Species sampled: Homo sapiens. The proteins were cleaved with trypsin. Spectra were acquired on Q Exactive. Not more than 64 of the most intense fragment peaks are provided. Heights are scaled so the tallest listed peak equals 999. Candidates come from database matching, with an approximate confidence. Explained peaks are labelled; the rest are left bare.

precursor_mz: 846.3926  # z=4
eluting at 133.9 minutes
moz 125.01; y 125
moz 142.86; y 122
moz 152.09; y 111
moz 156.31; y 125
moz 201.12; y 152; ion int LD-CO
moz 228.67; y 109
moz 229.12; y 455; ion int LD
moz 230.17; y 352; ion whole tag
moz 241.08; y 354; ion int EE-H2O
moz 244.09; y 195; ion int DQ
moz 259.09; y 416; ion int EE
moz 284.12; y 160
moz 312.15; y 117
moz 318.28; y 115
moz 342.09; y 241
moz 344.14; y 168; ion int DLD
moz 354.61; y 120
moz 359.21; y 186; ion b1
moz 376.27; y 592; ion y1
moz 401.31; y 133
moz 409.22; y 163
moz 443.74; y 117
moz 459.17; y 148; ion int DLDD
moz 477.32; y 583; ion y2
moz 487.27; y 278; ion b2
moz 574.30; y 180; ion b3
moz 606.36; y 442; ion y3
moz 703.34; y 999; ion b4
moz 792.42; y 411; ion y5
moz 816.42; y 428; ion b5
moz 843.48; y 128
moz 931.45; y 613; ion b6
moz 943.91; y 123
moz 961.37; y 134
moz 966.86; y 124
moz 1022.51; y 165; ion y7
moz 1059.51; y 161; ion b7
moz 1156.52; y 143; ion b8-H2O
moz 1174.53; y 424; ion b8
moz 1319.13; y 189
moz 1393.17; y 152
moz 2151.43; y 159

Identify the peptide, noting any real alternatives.
1) (+229.16)-EQSELDQDLDDVEEVEEEETGEETK(+229.16)	very high, 99%